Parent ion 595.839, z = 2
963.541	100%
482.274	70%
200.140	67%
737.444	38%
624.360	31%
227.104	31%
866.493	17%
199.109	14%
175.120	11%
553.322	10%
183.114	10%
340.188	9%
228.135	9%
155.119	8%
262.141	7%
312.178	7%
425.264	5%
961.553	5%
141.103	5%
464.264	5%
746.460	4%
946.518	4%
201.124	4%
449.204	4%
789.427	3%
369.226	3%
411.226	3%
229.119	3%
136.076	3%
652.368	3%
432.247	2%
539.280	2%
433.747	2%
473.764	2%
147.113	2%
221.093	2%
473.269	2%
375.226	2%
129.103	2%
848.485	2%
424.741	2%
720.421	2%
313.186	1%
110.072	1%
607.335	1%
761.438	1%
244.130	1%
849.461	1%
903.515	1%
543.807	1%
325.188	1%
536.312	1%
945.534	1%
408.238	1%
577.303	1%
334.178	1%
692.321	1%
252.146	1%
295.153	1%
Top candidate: NIPEIAQLHR
Est. probability: 99%
Mods: none
Molecular formula: C52H87N17O15
Monoisotopic mass: 1189.6568 Da
Bond coverage: 8 of 9
Source protein: Pleckstrin homology domain-containing family G member 5 (PLEKHG5, O94827)
Species: Homo sapiens
Fragment matches:
* 963.541 = y8
* 482.274 = y8^2
* 200.140 = a2
* 737.444 = y6
* 624.360 = y5
* 227.104 = int. PE
* 866.493 = y7
* 199.109 = int. PE-CO
* 175.120 = y1
* 553.322 = y4
* 340.188 = int. IPE
* 228.135 = b2
* 312.178 = y2
* 425.264 = y3
* 946.518 = y8-NH3
* 369.226 = y6^2
* 411.226 = int. PEIA
* 652.368 = int. PEIAQL
* 433.747 = y7^2
* 473.764 = y8-NH3^2
* 473.269 = y8-H2O^2
* 424.741 = y7-H2O^2
* 720.421 = y6-NH3
* 313.186 = int. IAQ
* 110.072 = immonium H
* 607.335 = y5-NH3
* 849.461 = y7-NH3
* 325.188 = b3
* 945.534 = y8-H2O
* 408.238 = y3-NH3
* 295.153 = y2-NH3

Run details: Taxon: Homo sapiens. Fragmentation | HCD.